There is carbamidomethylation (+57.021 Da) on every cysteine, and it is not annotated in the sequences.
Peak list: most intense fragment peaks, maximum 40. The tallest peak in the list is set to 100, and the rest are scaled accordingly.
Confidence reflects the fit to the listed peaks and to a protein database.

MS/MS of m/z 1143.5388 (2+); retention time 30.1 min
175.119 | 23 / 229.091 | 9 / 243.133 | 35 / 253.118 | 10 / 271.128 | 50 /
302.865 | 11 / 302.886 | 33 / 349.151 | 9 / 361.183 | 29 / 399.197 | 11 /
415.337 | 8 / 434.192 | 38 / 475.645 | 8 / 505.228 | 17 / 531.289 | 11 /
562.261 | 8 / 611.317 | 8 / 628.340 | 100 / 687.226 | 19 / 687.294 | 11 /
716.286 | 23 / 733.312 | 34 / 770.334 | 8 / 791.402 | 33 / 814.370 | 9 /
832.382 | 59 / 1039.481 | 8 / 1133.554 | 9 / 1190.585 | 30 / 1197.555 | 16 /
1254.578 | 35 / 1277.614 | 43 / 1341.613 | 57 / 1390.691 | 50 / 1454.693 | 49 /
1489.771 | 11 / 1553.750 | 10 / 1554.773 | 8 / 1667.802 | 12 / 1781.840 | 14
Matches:
1) (ac)-DLYANNVLSGGTTM(ox)YPGIADR (prob. 0.75)
Fragment assignments:
* 175.119 = y1
* 361.183 = y3
* 531.289 = y5
* 628.340 = y6
* 791.402 = y7
* 1039.481 = y9
* 1197.555 = y11
* 1254.578 = y12
* 1341.613 = y13
* 1454.693 = y14
* 1553.750 = y15
* 1667.802 = y16
* 1781.840 = y17
* 271.128 = b2
* 434.192 = b3
* 505.228 = b4
* 733.312 = b6
* 832.382 = b7
* 611.317 = y6-NH3
* 562.261 = y10-NH3²⁺
* 1133.554 = y11-CH4SO
* 1190.585 = y12-CH4SO
* 1277.614 = y13-CH4SO
* 1390.691 = y14-CH4SO
* 1489.771 = y15-CH4SO
* 253.118 = b2-H2O
* 716.286 = b6-NH3
* 814.370 = b7-H2O
* 243.133 = a2
* 229.091 = int. NN
* 349.151 = int. YAN
* 399.197 = int. ANNV

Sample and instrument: This one is from Mus musculus. Recorded for this sample: treatment: anti-MCCA antibody pull-down. The protein sample was treated with trypsin for digestion. Data were collected with HCD fragmentation on Q Exactive.